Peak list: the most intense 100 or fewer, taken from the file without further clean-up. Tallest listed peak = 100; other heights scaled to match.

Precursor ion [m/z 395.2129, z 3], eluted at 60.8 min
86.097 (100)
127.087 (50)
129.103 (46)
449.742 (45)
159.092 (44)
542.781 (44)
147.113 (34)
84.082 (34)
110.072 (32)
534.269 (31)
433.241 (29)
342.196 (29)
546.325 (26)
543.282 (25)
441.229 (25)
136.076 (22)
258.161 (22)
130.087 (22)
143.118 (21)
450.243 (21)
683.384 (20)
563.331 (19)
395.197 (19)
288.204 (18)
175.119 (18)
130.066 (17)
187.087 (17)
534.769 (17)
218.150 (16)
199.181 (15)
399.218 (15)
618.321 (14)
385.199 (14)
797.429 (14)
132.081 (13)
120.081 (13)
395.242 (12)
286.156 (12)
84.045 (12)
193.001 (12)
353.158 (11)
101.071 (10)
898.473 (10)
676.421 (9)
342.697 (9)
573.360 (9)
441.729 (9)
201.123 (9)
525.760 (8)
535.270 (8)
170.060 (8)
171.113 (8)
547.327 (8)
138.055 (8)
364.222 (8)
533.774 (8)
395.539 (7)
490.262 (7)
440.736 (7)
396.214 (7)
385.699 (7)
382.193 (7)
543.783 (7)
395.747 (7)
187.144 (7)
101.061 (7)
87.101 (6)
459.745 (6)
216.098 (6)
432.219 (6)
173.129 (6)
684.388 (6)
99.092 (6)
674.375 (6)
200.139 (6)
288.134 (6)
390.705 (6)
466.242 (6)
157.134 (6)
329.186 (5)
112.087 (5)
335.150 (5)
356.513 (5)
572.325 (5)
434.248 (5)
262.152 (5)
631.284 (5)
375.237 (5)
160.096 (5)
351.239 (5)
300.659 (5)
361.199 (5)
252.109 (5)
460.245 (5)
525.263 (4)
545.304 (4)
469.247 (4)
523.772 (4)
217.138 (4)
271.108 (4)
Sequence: VWTNHLSQAK (secure)
Modifications: none; Monoisotopic mass: 1182.6146 Da; Matched intensity: 62%; Bond coverage: 8 of 9; Protein's organism: Saccharomyces cerevisiae; Observed mass: 1182.617 Da
Peak assignments: y1 147.113, y2 218.150, y4 433.241, y5 546.325, y6 683.384, y6^2 342.196, y7 797.429, y7^2 399.218, y8 898.473, y8^2 449.742, y9^2 542.781, b2 286.156, y1-H2O 129.103, y1-NH3 130.087, y2-H2O 200.139, y2-NH3 201.123, y3-NH3 329.186, y7-NH3^2 390.705, y8-H2O^2 440.736, y8-NH3^2 441.229, y9-H2O^2 533.774, y9-NH3^2 534.269, a2 258.161, internal-TN 216.098, internal-NH 252.109, internal-WT 288.134, internal-TNH 353.158, internal-TNHL 466.242, Q-NH3 immonium 84.045, K-NH3 immonium 84.082, L/I immonium 86.097, Q immonium 101.071, H immonium 110.072, W immonium 159.092, L/I immonium 13C 87.101, W immonium 13C 160.096, y6^2 13C 342.697, y4 13C 434.248, y8-NH3^2 13C 441.729, y8^2 13C 450.243, y9-NH3^2 13C 534.769, y9-NH3^2 13C2 535.270, y9^2 13C 543.282, y9^2 13C2 543.783, y5 13C 547.327, y6 13C 684.388

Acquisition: Sample origin: Saccharomyces cerevisiae. The sample: treatment: anti-FLAG pull-down (bait Xrn1-FLAG); extract: SDS-PAGE in-gel tryptic digest. Protease: trypsin. The peptide ions were fragmented by HCD; the mass spectrometer was Q Exactive.